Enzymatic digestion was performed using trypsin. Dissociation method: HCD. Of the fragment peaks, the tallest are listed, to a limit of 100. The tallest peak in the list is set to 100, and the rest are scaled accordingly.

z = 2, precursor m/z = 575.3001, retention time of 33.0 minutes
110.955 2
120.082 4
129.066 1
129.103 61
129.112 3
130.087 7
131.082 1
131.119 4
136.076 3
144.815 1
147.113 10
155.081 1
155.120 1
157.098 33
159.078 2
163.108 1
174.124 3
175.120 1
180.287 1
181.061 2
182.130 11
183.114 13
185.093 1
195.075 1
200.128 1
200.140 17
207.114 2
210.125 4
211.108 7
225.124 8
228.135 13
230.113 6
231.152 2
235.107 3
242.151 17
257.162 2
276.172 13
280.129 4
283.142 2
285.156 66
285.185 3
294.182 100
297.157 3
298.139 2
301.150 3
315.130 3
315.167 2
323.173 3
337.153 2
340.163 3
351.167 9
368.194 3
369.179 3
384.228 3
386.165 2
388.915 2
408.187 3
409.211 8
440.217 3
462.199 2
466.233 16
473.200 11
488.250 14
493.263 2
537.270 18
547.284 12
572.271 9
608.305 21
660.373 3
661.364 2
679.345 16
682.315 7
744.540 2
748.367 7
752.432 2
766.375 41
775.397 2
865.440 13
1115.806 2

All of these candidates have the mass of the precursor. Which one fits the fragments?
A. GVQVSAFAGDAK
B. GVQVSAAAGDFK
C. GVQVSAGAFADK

(B)
b and y ions matched to peaks: 8 for A, 12 for B and 8 for C.

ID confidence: confident
Fragment ions: 120.08 (Imm-F), 129.07 (internal AG), 129.10 (a2), 130.09 (y1-NH3), 131.08 (internal SA-CO), 147.11 (y1), 157.10 (b2), 159.08 (internal SA), 200.14 (internal VQ-CO), 228.14 (internal VQ), 230.11 (internal SAA), 257.16 (a3), 276.17 (y2-H2O), 285.16 (b3), 294.18 (y2), 297.16 (internal QVS-H2O), 301.15 (internal SAAA), 315.13 (internal AAGD), 315.17 (internal QVS), 384.23 (b4), 409.21 (y3), 466.23 (y4), 488.25 (y10-H2O++), 537.27 (y5), 608.31 (y6), 679.35 (y7), 748.37 (y8-H2O), 766.38 (y8), 865.44 (y9)